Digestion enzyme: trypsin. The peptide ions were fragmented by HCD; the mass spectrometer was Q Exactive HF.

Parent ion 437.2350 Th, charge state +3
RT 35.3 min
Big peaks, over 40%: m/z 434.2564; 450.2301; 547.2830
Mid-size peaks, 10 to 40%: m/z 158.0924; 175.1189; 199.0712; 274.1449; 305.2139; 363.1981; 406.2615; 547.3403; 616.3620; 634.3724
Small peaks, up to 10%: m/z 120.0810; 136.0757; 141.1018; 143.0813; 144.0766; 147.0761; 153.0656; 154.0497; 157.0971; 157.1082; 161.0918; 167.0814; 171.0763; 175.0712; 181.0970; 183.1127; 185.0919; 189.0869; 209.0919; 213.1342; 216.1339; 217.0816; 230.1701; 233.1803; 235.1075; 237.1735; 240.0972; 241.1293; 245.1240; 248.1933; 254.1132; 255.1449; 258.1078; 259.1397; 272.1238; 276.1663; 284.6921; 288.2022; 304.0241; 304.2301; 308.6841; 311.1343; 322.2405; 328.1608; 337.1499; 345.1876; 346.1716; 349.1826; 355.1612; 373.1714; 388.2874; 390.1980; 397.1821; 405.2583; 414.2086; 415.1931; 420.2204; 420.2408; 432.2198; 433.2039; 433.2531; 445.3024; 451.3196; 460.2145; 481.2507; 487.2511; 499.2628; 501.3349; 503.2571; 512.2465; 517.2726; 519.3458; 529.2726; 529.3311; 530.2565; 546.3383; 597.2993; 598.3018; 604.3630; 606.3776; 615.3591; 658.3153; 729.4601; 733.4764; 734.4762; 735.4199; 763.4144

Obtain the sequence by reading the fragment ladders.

The precursor ion (m/z 437.2350, charge 3+) has a neutral mass of 1308.683 Da.

Starting from water plus a proton (19.018), the y series reads from the C-terminus:
y1 175.1189: +156.1011 = R
y2 276.1663: +101.0474 = T
y3 363.1981: +87.0318 = S
y4 450.2301: +87.0320 = S
y5 547.2830: +97.0529 = P
Mass difference, last y ion to MH+: 762.41 = a gap that this step does not resolve

b-ion ladder, read starting at the N-terminus, from a single proton (1.007):
b1 434.2564: +433.2491 = E with the terminal +304.21
b2 547.3403: +113.0839 = L/I
b3 634.3724: +87.0321 = S
b4 763.4144: +129.0420 = E

The match is (+304.21)-ELSEPSSTR (calculated mass 1308.685 Da). Caveat: nothing in these steps tells L from I.

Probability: 99%
Peak identities: {"internal SS-CO": 147.0761, "internal PS-CO": 157.0971, "y1-H2O": 157.1082, "y1-NH3": 158.0924, "internal ST-CO": 161.0918, "internal PS-H2O": 167.0814, "internal ST-H2O": 171.0763, "internal SS": 175.0712, "y1": 175.1189, "internal PS": 185.0919, "internal ST": 189.0869, "internal SE-H2O": 199.0712, "internal SE": 217.0816, "internal PSS-H2O": 254.1132, "y2-NH3": 259.1397, "internal PSS": 272.1238, "y5++": 274.1449, "y2": 276.1663, "tag ion": 305.2139, "y3-H2O": 345.1876, "y3-NH3": 346.1716, "y3": 363.1981, "internal PSST": 373.1714, "a1": 406.2615, "y4-H2O": 432.2198, "y4-NH3": 433.2039, "b1": 434.2564, "y4": 450.2301, "a2": 519.3458, "y5-H2O": 529.2726, "b2-H2O": 529.3311, "y5-NH3": 530.2565, "y5": 547.2830, "b2": 547.3403, "a3": 606.3776, "b3-H2O": 616.3620, "b3": 634.3724, "y6-H2O": 658.3153, "a4": 735.4199, "b4": 763.4144}